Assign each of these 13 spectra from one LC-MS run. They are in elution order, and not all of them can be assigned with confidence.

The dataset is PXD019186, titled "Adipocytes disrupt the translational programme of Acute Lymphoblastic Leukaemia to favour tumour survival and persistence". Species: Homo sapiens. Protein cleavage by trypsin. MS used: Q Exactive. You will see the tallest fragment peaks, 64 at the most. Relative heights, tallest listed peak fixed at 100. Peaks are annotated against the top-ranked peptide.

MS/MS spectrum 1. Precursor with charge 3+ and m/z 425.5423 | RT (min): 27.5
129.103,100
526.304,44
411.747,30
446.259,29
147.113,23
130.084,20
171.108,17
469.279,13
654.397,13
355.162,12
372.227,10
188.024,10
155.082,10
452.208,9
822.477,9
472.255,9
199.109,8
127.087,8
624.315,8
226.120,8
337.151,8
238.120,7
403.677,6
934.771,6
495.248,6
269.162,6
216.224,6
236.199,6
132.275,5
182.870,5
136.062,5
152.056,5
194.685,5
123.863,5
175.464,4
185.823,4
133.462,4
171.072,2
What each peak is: 129.10 -> y1-H2O, 526.30 -> y5, 411.75 -> y8^2, 446.26 -> y9-H3PO4^2, 147.11 -> y1, 130.08 -> y1-NH3, 469.28 -> y4, 654.40 -> y6, 355.16 -> b4-H3PO4, 372.23 -> y3, 155.08 -> internal GP, 452.21 -> b9^2, 822.48 -> y8, 199.11 -> b2, 127.09 -> internal GP-CO, 226.12 -> internal PQ, 403.68 -> b8^2, 495.25 -> y9^2
Putative peptide: PTSS(ph)PAKGPPQK
Conf.: 99%
Mods: phosphorylation on S4 | Bond coverage: 8 of 11 | Species: Homo sapiens | Precursor neutral mass: 1273.605 Da

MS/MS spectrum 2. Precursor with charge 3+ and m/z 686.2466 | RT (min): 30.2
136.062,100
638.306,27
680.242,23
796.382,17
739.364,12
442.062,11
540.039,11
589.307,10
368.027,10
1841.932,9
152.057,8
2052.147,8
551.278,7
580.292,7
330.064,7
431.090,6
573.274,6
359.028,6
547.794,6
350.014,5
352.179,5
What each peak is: 638.31 -> y6, 680.24 -> parent-H2O^3, 796.38 -> y8, 739.36 -> y7, 551.28 -> y5
Putative peptide: S(ph)RTGS(ph)ESS(ph)QTGTSTTSSR
Conf.: 20%
Alternatives: S(ph)RTGS(ph)ES(ph)SQTGTSTTSSR (15%); S(ph)RT(ph)GSESS(ph)QTGTSTTSSR (10%); S(ph)RT(ph)GSES(ph)SQTGTSTTSSR (10%); none of these (45%)
Precursor neutral mass: 2055.718 Da

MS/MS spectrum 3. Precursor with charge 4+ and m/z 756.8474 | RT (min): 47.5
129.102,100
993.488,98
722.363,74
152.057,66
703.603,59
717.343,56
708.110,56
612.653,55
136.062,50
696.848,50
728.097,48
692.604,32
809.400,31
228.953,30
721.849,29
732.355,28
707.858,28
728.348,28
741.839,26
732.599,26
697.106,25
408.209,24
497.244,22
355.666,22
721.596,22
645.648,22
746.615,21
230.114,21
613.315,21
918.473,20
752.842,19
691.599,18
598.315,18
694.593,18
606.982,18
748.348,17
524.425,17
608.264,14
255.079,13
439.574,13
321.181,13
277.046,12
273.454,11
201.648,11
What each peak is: no ion series assigned
Putative peptide: no peptide assigned
Precursor neutral mass: 3023.360 Da

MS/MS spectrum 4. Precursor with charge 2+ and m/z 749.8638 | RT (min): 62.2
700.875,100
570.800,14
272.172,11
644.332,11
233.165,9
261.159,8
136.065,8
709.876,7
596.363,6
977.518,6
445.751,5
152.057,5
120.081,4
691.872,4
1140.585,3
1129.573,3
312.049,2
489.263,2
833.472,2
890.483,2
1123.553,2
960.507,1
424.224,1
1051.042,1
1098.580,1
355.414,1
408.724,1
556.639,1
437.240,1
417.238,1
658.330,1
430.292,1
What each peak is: 700.88 -> parent-H3PO4^2, 570.80 -> y11-H3PO4^2, 272.17 -> y2, 644.33 -> y12-H3PO4^2, 233.17 -> a2, 261.16 -> b2, 596.36 -> y5, 977.52 -> y10-H3PO4, 445.75 -> y9-H3PO4^2, 120.08 -> Imm-F, 1140.59 -> y11-H3PO4, 1129.57 -> b11-H3PO4, 489.26 -> y10-H3PO4^2, 833.47 -> y8-H3PO4, 890.48 -> y9-H3PO4, 424.22 -> b3, 417.24 -> y8-H3PO4^2
Putative peptide: IFYSGPAS(ph)PARPR
Conf.: 90%
Mods: phosphorylation on S8 | Bond coverage: 4 of 12 | Species: Homo sapiens | Precursor neutral mass: 1497.713 Da

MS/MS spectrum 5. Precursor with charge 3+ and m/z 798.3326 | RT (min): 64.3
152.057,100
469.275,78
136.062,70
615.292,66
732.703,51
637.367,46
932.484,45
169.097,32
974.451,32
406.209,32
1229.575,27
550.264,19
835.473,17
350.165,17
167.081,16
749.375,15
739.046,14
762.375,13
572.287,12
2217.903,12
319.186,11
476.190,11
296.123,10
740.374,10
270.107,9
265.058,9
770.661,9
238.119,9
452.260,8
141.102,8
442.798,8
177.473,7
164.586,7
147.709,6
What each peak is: 469.28 -> y4, 637.37 -> y6, 550.26 -> y10^2, 835.47 -> y8, 319.19 -> y6^2, 270.11 -> b3-H2O
Putative peptide: ESAAPAS(ph)PAPS(ph)PAPS(ph)PTPAPPQK
Conf.: 30%
Alternatives: ES(ph)AAPASPAPS(ph)PAPS(ph)PTPAPPQK (15%); ES(ph)AAPAS(ph)PAPSPAPS(ph)PTPAPPQK (10%); none of these (45%)
Precursor neutral mass: 2391.976 Da

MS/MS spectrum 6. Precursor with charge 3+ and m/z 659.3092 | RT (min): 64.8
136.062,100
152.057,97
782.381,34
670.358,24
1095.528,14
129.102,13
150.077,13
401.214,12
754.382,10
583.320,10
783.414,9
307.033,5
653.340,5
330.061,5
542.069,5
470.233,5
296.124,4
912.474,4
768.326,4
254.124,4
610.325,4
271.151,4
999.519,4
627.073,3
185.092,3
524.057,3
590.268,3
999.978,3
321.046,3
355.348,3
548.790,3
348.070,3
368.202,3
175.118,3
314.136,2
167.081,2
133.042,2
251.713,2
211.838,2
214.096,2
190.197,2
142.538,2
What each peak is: 782.38 -> b7, 670.36 -> y6-H3PO4, 1095.53 -> b10, 401.21 -> y3, 754.38 -> a7, 583.32 -> y5-H3PO4, 653.34 -> b6, 470.23 -> y4-H3PO4, 296.12 -> internal EPS-H2O, 912.47 -> y8-H3PO4, 768.33 -> y6, 254.12 -> b2-NH3, 271.15 -> b2, 999.52 -> y9-H3PO4, 548.79 -> y10-H3PO4^2, 368.20 -> b3, 175.12 -> y1, 314.14 -> internal EPS
Putative peptide: NRPPSTEPSEISLS(ph)PER
Conf.: 99%
Mods: phosphorylation on S14 | Bond coverage: 8 of 16 | Species: Homo sapiens | Precursor neutral mass: 1974.906 Da

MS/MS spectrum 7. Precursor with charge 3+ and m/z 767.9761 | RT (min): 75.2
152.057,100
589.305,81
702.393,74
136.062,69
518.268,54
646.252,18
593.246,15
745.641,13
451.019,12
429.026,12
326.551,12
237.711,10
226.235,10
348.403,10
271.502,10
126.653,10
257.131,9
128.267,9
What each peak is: 589.31 -> y6, 702.39 -> y7, 518.27 -> y5, 593.25 -> b5-H3PO4
Putative peptide: S(ph)RTS(ph)VQT(ph)EDDQLIAGQSAR
Conf.: 25%
Alternatives: SRT(ph)S(ph)VQT(ph)EDDQLIAGQSAR (15%); S(ph)RT(ph)SVQT(ph)EDDQLIAGQSAR (15%); none of these (45%)
Precursor neutral mass: 2300.906 Da

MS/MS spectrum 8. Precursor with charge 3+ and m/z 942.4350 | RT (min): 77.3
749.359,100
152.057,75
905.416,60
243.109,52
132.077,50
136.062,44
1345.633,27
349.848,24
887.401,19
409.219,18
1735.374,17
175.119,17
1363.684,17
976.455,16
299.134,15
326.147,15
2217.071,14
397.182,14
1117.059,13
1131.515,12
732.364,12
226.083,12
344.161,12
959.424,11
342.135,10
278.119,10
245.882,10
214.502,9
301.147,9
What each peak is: 749.36 -> y6, 905.42 -> y8-H3PO4, 243.11 -> b2, 409.22 -> y3, 175.12 -> y1, 1363.68 -> b13, 976.46 -> y9-H3PO4, 326.15 -> b3-H2O, 397.18 -> b4-H2O, 226.08 -> b2-NH3, 344.16 -> b3
Putative peptide: NQTALDALHAQTVSQTAASS(ph)PQDAYR with an M+1 precursor
Conf.: 85%
Alternatives: NQTALDALHAQTVSQTAAS(ph)SPQDAYR with an M+1 precursor (5%)
Mods: phosphorylation on S20 | Bond coverage: 6 of 25 | Species: Homo sapiens | Precursor neutral mass: 2824.283 Da (M+1 peak)

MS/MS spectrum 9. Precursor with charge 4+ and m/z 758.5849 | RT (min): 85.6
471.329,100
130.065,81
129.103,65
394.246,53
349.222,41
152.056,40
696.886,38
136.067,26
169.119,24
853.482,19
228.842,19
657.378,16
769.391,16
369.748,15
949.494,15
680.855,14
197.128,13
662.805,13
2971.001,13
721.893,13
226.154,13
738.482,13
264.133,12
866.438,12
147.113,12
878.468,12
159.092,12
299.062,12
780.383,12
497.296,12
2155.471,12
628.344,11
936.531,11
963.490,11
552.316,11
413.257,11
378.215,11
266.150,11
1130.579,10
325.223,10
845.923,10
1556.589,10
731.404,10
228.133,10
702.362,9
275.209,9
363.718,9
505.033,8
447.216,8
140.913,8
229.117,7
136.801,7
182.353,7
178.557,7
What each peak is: 471.33 -> y4, 129.10 -> y1-H2O, 394.25 -> b4, 696.89 -> y13-H3PO4^2, 657.38 -> b7-H3PO4, 369.75 -> y7^2, 226.15 -> b2, 738.48 -> y7, 147.11 -> y1, 159.09 -> Imm-W, 780.38 -> y14-H3PO4^2, 497.30 -> y9-H3PO4^2, 266.15 -> internal PPA, 325.22 -> internal PVK, 275.21 -> y2
Putative peptide: KPPAPPS(ph)PVQS(ph)QS(ph)PSTNWS(ph)PAVPVKK
Conf.: 70%
Alternatives: KPPAPPS(ph)PVQS(ph)QS(ph)PS(ph)TNWSPAVPVKK (10%); KPPAPPS(ph)PVQS(ph)QS(ph)PST(ph)NWSPAVPVKK (5%)
Species: Homo sapiens | Precursor neutral mass: 3030.310 Da

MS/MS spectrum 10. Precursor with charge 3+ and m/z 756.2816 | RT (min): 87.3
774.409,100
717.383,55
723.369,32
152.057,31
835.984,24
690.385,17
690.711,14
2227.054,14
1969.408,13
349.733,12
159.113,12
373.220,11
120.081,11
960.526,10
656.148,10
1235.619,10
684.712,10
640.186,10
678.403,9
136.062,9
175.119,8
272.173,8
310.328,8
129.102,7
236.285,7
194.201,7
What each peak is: no ion series assigned
Putative peptide: unidentified
Precursor neutral mass: 2265.823 Da

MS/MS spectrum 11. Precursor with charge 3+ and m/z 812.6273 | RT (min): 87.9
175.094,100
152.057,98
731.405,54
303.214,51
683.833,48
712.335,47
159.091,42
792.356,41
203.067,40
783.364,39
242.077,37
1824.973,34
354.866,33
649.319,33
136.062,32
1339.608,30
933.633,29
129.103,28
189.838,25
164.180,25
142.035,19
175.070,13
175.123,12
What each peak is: 731.41 -> y6, 303.21 -> y2, 159.09 -> Imm-W, 792.36 -> y14-H3PO4^2, 242.08 -> b3-H3PO4
Putative peptide: DS(ph)GNWDTS(ph)GSELS(ph)EGELEKR
Conf.: 10%
Alternatives: DS(ph)GNWDTS(ph)GS(ph)ELSEGELEKR (10%); DS(ph)GNWDTSGS(ph)ELS(ph)EGELEKR (5%); DSGNWDTS(ph)GS(ph)ELS(ph)EGELEKR (5%); none of these (70%)
Precursor neutral mass: 2434.860 Da

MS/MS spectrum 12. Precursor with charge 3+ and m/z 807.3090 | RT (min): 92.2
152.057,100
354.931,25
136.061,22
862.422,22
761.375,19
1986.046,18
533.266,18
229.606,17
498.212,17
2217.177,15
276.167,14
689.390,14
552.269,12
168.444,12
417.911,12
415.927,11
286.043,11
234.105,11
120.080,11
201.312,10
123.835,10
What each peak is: 862.42 -> y7, 761.38 -> y6, 533.27 -> y4, 276.17 -> y2, 120.08 -> Imm-F
Putative peptide: S(ph)LHGEFSAS(ph)DS(ph)SLTDIQETR
Conf.: 5%
Alternatives: S(ph)LHGEFS(ph)ASDS(ph)SLTDIQETR (5%); SLHGEFS(ph)AS(ph)DS(ph)SLTDIQETR (5%); S(ph)LHGEFS(ph)AS(ph)DSSLTDIQETR (5%); none of these (80%)
Precursor neutral mass: 2418.905 Da

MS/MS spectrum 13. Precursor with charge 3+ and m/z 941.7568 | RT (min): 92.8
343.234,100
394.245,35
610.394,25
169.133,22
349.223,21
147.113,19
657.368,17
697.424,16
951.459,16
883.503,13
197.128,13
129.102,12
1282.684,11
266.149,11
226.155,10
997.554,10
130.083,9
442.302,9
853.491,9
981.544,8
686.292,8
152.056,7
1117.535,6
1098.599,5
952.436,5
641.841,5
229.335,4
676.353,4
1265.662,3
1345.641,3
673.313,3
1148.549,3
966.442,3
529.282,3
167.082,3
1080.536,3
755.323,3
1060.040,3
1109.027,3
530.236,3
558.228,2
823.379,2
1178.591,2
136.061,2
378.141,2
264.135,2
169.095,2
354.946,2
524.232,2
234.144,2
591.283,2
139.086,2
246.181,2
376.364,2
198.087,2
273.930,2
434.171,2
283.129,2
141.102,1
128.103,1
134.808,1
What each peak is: 343.23 -> y3, 394.25 -> b4, 610.39 -> y6, 169.13 -> internal PV-CO, 147.11 -> y1, 657.37 -> b7-H3PO4, 697.42 -> y7, 883.50 -> y8, 197.13 -> internal PV, 129.10 -> y1-H2O, 1282.68 -> y12, 266.15 -> internal PPA, 226.16 -> b2, 997.55 -> y9, 442.30 -> y4, 853.49 -> b9-H3PO4, 981.54 -> b10-H3PO4, 686.29 -> internal PPS(ph)PVQ, 1098.60 -> y10, 641.84 -> y12^2, 676.35 -> y13-H3PO4^2, 1265.66 -> y12-NH3, 1148.55 -> b11-H3PO4, 558.23 -> internal PPS(ph)PV, 246.18 -> y2
Putative peptide: KPPAPPS(ph)PVQS(ph)QS(ph)PSTNWSPAVPVK
Conf.: 95%
Mods: phosphorylation on S7, phosphorylation on S11 and phosphorylation on S13 | Bond coverage: 12 of 24 | Species: Homo sapiens | Precursor neutral mass: 2822.249 Da